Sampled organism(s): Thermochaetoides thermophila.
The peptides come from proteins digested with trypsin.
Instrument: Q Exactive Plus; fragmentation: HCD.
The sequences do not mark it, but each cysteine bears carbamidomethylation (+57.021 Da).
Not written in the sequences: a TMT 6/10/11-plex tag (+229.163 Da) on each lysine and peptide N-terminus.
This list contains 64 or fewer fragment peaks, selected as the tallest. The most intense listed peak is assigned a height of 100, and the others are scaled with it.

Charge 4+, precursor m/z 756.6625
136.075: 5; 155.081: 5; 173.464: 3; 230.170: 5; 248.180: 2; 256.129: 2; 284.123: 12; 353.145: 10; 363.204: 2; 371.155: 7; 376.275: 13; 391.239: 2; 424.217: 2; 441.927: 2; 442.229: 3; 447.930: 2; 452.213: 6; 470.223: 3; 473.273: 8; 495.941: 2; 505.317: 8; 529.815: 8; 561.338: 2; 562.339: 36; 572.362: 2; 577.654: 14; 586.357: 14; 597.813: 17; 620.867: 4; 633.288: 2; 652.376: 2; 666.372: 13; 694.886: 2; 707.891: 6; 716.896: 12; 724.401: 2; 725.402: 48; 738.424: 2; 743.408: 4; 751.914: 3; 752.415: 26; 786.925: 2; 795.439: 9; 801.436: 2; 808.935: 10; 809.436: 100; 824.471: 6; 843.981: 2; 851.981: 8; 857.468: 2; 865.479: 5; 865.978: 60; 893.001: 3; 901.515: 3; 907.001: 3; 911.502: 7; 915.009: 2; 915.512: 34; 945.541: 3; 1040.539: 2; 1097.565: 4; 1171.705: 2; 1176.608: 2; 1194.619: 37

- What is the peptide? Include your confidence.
  GGKEDLLCTANLVPGESVYGEK, probability 99%

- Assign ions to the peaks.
  136.075 is immonium Y, 155.081 is internal-PG, 230.170 is whole tag, 284.123 is internal-PGE, 363.204 is y4^2, 371.155 is internal-PGES, 376.275 is y1, 470.223 is internal-PGESV, 473.273 is b5^2, 505.317 is y2, 529.815 is b6^2, 562.339 is y3, 586.357 is b7^2, 597.813 is y9^2, 633.288 is internal-PGESVY, 666.372 is b8^2, 694.886 is y11-H2O^2, 707.891 is b9-H2O^2, 716.896 is b9^2, 725.402 is y4, 743.408 is b10-H2O^2, 752.415 is b10^2, 809.436 is b11^2, 824.471 is y5, 857.468 is b12-NH3^2, 865.978 is b12^2, 907.001 is b13-NH3^2, 911.502 is y6, 915.512 is b13^2, 945.541 is b5, 1040.539 is y7, 1097.565 is y8, 1171.705 is b7, 1176.608 is y9-H2O, 1194.619 is y9

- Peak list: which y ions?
  y1, y2, y3, y4, y5, y6, y7, y8 and y9.

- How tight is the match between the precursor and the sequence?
  Calculated m/z 756.6636 implies an error of -1.5 ppm.

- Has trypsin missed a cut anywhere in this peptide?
  The sequence shows 1: after K3.

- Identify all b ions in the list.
  b5, b6, b7, b8, b9, b10, b11, b12 and b13.